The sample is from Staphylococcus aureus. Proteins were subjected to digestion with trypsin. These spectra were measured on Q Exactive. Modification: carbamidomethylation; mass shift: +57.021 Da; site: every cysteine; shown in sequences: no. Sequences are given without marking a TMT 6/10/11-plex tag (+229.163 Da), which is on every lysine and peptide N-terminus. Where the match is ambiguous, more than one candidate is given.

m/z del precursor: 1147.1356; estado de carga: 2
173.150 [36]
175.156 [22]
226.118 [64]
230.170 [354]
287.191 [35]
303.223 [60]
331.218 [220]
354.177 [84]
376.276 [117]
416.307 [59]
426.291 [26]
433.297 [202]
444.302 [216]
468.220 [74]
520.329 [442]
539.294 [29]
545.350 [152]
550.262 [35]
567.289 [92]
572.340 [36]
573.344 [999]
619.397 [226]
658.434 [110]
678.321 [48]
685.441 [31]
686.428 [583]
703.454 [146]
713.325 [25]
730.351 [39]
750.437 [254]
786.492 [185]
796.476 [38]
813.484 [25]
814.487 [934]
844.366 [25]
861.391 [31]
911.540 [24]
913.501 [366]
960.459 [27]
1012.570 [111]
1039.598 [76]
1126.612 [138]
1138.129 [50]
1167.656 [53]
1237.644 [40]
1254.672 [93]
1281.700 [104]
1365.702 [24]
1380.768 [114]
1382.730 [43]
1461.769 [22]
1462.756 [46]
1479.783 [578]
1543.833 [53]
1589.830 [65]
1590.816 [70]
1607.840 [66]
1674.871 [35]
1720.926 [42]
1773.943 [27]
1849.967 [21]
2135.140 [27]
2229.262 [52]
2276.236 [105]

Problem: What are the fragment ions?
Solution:
226.118 internal QP
230.170 cleaved tag
303.223 a1
331.218 b1
354.177 internal QPQ
376.276 y1
416.307 a2
426.291 b2-H2O
433.297 y2
444.302 b2
468.220 internal PQQN
520.329 y3
545.350 a3
567.289 internal PQQNV
573.344 b3
619.397 y4
658.434 a4
686.428 b4
730.351 internal PQQNVY
750.437 y5
786.492 a5
796.476 b5-H2O
814.487 b5
911.540 b6
913.501 y6
1012.570 y7
1039.598 b7
1126.612 y8
1138.129 p-H2O^2
1167.656 b8
1237.644 y9-NH3
1254.672 y9
1281.700 b9
1365.702 y10-NH3
1380.768 b10
1382.730 y10
1461.769 y11-H2O
1462.756 y11-NH3
1479.783 y11
1543.833 b11
1589.830 y12-H2O
1590.816 y12-NH3
1607.840 y12
1674.871 b12
1720.926 y13
1773.943 b13
1849.967 y14

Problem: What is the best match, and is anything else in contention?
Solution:
#1 TLEIQPQQNVYMVSGK (99%)